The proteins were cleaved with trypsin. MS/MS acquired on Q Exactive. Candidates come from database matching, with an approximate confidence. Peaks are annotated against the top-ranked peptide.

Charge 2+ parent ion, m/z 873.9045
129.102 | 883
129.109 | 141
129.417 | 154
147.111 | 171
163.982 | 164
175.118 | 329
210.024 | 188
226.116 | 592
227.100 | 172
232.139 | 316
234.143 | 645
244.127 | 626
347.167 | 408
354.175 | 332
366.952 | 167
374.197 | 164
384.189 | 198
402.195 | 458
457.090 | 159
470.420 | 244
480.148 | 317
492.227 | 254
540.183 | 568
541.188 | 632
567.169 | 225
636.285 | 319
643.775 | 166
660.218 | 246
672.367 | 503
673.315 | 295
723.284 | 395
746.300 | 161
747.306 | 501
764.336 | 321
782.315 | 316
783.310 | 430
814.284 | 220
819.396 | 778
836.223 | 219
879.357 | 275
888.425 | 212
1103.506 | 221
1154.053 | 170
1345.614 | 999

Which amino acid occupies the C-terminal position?
K (lysine).

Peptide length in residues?
Its length is 16 residues.

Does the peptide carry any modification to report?
No, none to report.

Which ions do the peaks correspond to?
147.111 is y1, 234.143 is y2, 492.227 is y4, 636.285 is y6, 764.336 is y7, 879.357 is y8, 1345.614 is y12, 673.315 is y12^2, 244.127 is b2, 402.195 is b4, 129.102 is y1-H2O, 747.306 is y7-NH3, 226.116 is b2-H2O, 227.100 is b2-NH3, 384.189 is b4-H2O, 354.175 is internal PQQ

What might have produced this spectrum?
{"KDSAPQQLDQGSEESK": 0.99}

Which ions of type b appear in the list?
b2 and b4.